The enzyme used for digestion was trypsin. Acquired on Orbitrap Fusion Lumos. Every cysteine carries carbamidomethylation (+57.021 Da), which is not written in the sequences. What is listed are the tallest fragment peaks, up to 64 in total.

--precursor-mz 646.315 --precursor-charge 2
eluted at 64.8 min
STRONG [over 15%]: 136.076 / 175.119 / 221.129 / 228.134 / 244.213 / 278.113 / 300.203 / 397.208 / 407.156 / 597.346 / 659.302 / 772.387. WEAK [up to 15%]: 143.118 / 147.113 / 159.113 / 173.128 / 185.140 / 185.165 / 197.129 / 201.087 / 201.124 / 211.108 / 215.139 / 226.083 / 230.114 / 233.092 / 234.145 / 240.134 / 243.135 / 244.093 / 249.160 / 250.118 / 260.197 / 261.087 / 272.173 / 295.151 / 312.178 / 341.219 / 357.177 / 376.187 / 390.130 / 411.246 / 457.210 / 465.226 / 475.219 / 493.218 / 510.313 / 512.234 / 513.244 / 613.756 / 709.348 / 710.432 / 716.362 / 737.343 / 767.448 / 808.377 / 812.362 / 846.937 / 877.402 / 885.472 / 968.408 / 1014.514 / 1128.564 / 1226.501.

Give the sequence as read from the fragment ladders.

With a charge of 2+, the precursor at m/z 646.315 amounts to 1290.615 Da as a neutral molecule.

y series, C-terminal residue first, counted from water plus a proton (19.018):
y1 147.113: +128.095 = K
y2 234.145: +87.032 = S
y3 397.208: +163.063 = Y
y4 512.234: +115.026 = D
y5 659.302: +147.068 = F
y6 772.387: +113.085 = L/I
y7 885.472: +113.085 = L/I
y8 1014.514: +129.042 = E
y9 1128.564: +114.050 = N
Last y ion to whole peptide (MH+): 163.06 = Y

b-ion ladder, read starting at the N-terminus, from a single proton (1.007):
b2 278.113: +277.106 = a gap (could be N + Y, in either order)
b3 407.156: +129.043 = E

matched_peptide = YNEILFDYSK; calculated_mass = 1290.613 Da. Telling L from I takes more than these masses.

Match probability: 99%
Annotation:
y(1) +K: 147.113
y(2) +S: 234.145
y(3) +Y: 397.208
y(4) +D: 512.234
y(5) +F: 659.302
y(6) +L: 772.387
y(7) +I: 885.472
y(8) +E: 1014.514
y(9) +N: 1128.564
b(2) +YN: 278.113
b(3) +E: 407.156
b(2)-NH3: 261.087
b(3)-NH3: 390.130
b(7)-H2O: 877.402
a(2): 250.118
int(EI-CO): 215.139
int(NE-H2O): 226.083
int(EI): 243.135
int(NE): 244.093
int(NEI): 357.177
int(LFD): 376.187
immonium Y: 136.076